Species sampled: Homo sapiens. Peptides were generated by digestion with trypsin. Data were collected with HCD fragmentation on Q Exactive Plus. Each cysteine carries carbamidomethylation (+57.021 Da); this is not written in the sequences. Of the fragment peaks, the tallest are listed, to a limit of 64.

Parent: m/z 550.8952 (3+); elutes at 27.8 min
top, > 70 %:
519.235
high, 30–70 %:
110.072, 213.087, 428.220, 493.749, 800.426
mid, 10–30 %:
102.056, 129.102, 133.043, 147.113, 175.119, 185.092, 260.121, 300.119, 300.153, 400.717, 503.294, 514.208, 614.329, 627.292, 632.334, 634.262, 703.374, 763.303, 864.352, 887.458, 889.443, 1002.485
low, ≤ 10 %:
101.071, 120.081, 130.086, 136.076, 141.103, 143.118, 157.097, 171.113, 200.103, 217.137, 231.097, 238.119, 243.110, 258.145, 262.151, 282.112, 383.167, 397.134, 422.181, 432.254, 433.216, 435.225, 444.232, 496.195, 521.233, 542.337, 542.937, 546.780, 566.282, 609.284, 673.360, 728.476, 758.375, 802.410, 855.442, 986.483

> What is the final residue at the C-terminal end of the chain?
R (arginine).

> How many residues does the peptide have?
Residues: 14.

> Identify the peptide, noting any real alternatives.
GSHTMLCTEDPCSR
Probability: 99%

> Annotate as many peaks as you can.
- 102.056: imm E
- 110.072: imm H
- 133.043: imm C(cam)
- 175.119: y1
- 260.121: y4^2
- 262.151: y2
- 383.167: b4
- 422.181: y3
- 496.195: b5-H2O
- 514.208: b5
- 519.235: y4
- 609.284: b6-H2O
- 627.292: b6
- 634.262: y5
- 763.303: y6
- 864.352: y7

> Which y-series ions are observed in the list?
y1, y2, y3, y4, y5, y6 and y7.

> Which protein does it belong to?
Desmoglein-3 (DSG3, P32926), residues 984 to 997.

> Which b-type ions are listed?
b4, b5 and b6.

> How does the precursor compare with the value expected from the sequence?
From the calculated m/z, 550.8938, an error of +2.5 ppm follows.